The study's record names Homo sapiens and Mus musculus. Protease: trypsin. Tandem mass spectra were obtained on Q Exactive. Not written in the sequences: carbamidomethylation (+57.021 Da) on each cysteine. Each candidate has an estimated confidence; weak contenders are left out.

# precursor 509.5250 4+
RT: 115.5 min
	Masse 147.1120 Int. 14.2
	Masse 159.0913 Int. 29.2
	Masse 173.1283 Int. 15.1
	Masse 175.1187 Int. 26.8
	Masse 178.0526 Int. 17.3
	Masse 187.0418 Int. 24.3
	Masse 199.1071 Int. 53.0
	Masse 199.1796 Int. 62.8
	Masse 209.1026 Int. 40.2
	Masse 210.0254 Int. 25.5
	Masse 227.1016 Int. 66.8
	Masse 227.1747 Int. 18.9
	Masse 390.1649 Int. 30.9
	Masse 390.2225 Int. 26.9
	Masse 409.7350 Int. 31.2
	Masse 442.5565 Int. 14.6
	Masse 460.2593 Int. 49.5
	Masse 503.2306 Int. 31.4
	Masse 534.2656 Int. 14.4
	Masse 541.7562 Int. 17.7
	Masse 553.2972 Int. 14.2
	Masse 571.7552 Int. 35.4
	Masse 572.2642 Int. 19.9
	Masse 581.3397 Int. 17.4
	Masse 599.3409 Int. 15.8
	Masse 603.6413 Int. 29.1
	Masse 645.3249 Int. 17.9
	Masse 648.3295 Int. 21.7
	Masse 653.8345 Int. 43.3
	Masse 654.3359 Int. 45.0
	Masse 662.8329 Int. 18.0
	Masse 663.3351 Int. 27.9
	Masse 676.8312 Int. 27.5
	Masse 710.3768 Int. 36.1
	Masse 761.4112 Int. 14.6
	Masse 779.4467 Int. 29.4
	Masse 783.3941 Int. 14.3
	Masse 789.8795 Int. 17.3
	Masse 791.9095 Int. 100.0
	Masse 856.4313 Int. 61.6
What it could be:
* ILPEYLSNWTMEKVRR (0.99)
Modified residues: none | Formula: C92H147N25O25S | Calculated mass: 2034.0721 Da | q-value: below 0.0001 | Species: Homo sapiens | Neutral mass: 2034.071 Da | Residues the ladder does not order: S7-N8, M11-R15
Fragment ions: {"175.12": "y1+", "409.74": "y6++", "460.26": "y7++", "553.30": "y8++", "653.83": "y10++", "710.38": "y11++", "791.91": "y12++", "856.43": "y13++", "603.64": "y14+++", "227.17": "b2+", "645.32": "y10-NH3++", "783.39": "y12-NH3++", "199.18": "a2+", "199.11": "int. PE-CO", "227.10": "int. PE", "390.16": "int. PEY", "159.09": "imm W", "654.34": "y10++ isotope"}